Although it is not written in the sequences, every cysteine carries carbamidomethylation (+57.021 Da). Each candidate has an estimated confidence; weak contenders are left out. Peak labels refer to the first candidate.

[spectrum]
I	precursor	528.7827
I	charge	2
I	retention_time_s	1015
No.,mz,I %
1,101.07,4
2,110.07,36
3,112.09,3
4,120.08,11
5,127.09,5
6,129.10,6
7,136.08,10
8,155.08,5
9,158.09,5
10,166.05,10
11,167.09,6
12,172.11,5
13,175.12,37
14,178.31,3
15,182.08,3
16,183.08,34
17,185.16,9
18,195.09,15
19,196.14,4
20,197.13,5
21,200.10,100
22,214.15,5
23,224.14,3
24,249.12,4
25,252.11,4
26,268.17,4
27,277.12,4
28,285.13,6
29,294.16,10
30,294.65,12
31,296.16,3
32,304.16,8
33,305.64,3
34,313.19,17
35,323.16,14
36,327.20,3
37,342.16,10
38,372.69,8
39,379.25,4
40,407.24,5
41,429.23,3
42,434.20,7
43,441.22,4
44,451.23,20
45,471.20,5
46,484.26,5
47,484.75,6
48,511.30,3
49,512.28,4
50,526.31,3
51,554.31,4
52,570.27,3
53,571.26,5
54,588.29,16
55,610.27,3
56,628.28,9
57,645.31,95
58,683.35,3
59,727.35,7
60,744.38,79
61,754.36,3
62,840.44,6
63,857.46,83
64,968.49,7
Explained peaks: {"imm. Q": 101.07, "imm. H": 110.07, "imm. R-NH3": 112.09, "imm. F": 120.08, "y(1)-NH3": 158.09, "GH-CO internal": 167.09, "a(2)": 172.11, "y(1)": 175.12, "b(2)-NH3": 183.08, "GH internal": 195.09, "b(2)": 200.10, "FE-CO internal": 249.12, "FE internal": 277.12, "HF internal": 285.13, "VGH internal": 294.16, "y(4)++": 294.65, "b(3)-NH3": 296.16, "y(2)": 304.16, "b(3)": 313.19, "y(5)++": 323.16, "GHF internal": 342.16, "y(6)++": 372.69, "LVGH internal": 407.24, "y(7)++": 429.23, "y(3)-NH3": 434.20, "VGHF internal": 441.22, "y(3)": 451.23, "GHFE internal": 471.20, "y(8)-H2O++": 484.26, "y(8)-NH3++": 484.75, "y(4)-NH3": 571.26, "y(4)": 588.29, "y(5)-NH3": 628.28, "y(5)": 645.31, "y(6)-NH3": 727.35, "y(6)": 744.38, "y(7)-NH3": 840.44, "y(7)": 857.46, "y(8)-NH3": 968.49}
Peptide matches: {"AQLVGHFER": "99%"}
Modifications: none
Formula: C47H73N15O13
Cleavages seen: 7 of 8
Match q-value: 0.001
Organism: Scylla paramamosain

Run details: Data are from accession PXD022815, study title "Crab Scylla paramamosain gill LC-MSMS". The sample material stems from Scylla paramamosain. Protein cleavage by trypsin. The instrument in this experiment was Orbitrap Fusion Lumos; ions were fragmented by HCD.